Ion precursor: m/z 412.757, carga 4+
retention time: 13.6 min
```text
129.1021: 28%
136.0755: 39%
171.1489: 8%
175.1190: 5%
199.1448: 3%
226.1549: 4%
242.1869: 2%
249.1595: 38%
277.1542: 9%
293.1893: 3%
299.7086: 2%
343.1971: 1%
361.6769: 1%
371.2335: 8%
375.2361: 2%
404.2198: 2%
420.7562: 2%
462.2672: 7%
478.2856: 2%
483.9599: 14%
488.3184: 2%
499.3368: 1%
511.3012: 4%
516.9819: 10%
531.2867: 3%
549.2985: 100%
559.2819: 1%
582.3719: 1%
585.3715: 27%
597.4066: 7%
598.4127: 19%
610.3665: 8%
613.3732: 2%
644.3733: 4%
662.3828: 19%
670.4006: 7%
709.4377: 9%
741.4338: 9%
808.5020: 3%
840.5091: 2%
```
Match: VVVRPASVVAGNKPVR
Certainty: very high
Organism: Akkermansia muciniphila
Neutral mass: 1646.999 Da
Explained peaks: 171.1489 -> a2, 175.1190 -> y1, 199.1448 -> b2, 371.2335 -> y3, 420.7562 -> y8++, 483.9599 -> y14+++, 499.3368 -> y4, 516.9819 -> y15+++, 613.3732 -> y5, 670.4006 -> y6, 709.4377 -> b7, 741.4338 -> y7, 808.5020 -> b8, 840.5091 -> y8
Probable co-eluting peptide: YLSSSIR (2+, m/z 413.23): 277.1542 -> b2, 375.2361 -> y3, 462.2672 -> y4, 549.2985 -> y5, 662.3828 -> y6

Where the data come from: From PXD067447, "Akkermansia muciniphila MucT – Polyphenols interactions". Organism: Akkermansia muciniphila ATCC BAA-835. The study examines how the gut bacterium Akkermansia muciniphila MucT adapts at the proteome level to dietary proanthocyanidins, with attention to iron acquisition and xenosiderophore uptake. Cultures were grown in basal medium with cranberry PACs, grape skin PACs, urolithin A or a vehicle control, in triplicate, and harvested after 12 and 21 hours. Sample details: strain: MucT (ATCC BAA-835); material: cells; medium: basal medium; treatment: vehicle control; time: 12 h. Protease used: trypsin. Setup: Orbitrap Exploris 480, HCD.